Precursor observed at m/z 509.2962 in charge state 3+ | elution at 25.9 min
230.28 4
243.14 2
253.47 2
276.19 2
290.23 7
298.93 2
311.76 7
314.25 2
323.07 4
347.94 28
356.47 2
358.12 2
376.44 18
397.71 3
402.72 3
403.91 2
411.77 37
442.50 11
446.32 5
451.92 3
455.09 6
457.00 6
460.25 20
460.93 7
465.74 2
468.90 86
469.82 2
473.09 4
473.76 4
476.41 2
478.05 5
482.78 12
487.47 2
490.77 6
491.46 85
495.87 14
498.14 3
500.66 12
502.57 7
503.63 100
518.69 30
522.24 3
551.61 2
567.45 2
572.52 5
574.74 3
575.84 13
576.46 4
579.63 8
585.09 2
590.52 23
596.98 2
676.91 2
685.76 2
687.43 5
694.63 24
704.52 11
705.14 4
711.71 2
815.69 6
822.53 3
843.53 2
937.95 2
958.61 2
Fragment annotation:
mz,ion
347.94,b4^2
376.44,y1
411.77,b5^2
442.50,b2
468.90,b6^2
491.46,y2
503.63,p-H2O^3
518.69,b7^2
551.61,a3
572.52,y3-H2O
575.84,b8^2
579.63,b3
590.52,y3
694.63,b4
704.52,y4
822.53,b5
Peptide candidates:
- (+229.16)-VLHDQNVDK(+229.16) | high, 99%
Elemental formula: C61[13C]8H114N16[15N]2O20 | Theoretical neutral mass: 1524.8666 Da | Precursor mass error: +0.1 ppm | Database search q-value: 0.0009 | Species: Mus musculus | Specificity: one end was not made by the enzyme

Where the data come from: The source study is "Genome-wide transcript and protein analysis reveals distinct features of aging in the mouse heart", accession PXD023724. The sample was obtained from Mus musculus. Recorded for this sample: strain: Diversity Outbred; material: heart; mixed in run: 10 mice of ages 6, 12 and 18 months, both sexes. The protease here was trypsin. For these measurements the instrument was Orbitrap Fusion and fragmentation was done by CID. Fragment tolerance: 0.5 m/z.